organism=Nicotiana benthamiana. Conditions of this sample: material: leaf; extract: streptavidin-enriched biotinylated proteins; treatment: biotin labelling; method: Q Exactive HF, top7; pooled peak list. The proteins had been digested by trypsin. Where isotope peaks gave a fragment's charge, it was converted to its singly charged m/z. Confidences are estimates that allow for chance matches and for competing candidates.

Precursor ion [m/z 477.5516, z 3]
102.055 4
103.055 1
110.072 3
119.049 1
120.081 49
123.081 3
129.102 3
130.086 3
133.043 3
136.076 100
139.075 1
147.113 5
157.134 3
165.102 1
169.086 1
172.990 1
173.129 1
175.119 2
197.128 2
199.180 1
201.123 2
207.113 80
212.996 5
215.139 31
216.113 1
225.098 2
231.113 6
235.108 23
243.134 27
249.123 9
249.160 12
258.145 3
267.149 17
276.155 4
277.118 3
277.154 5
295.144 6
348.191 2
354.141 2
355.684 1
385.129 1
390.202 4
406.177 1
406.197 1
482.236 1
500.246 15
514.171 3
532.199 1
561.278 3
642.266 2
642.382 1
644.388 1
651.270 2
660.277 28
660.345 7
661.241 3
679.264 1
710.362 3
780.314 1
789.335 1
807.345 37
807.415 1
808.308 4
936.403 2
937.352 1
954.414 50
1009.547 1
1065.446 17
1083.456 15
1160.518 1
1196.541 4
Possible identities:
1. AYLEFFC[+57.0215]SHEK (confidence 99%)
Mods: carbamidomethylation on C7; Theoretical neutral mass: 1429.6336 Da; Precursor mass error: -0.5 ppm; Intensity explained: 89%; Cleavages seen: 9 of 10; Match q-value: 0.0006; Protein match: Methylenetetrahydrofolate reductase (LOC104233360, A0A1U7WYR3); Protein positions: 468-478; Observed mass: 1429.633 Da
Assignments:
mz,ion
102.055,immonium E
110.072,immonium H
120.081,immonium F
129.102,y1-H2O
130.086,y1-NH3
133.043,immonium C(cam)
136.076,immonium Y
147.113,y1
207.113,y3^2
215.139,int LE-CO
225.098,int SH
235.108,b2
243.134,int LE
249.123,int EF-CO
249.160,int YL-CO
258.145,y2-H2O
267.149,int FF-CO
276.155,y2
277.118,int EF
277.154,int YL
295.144,int FF
348.191,b3
354.141,int SHE
385.129,int C[+57.0215]SH
390.202,int LEF
406.197,int YLE
482.236,y4-H2O
500.246,y4
514.171,int C[+57.0215]SHE
532.199,int FC[+57.0215]SH
642.266,y5-H2O
660.277,y5
789.335,y6-H2O
807.345,y6
936.403,y7-H2O
954.414,y7
1065.446,y8-H2O
1083.456,y8
1196.541,y9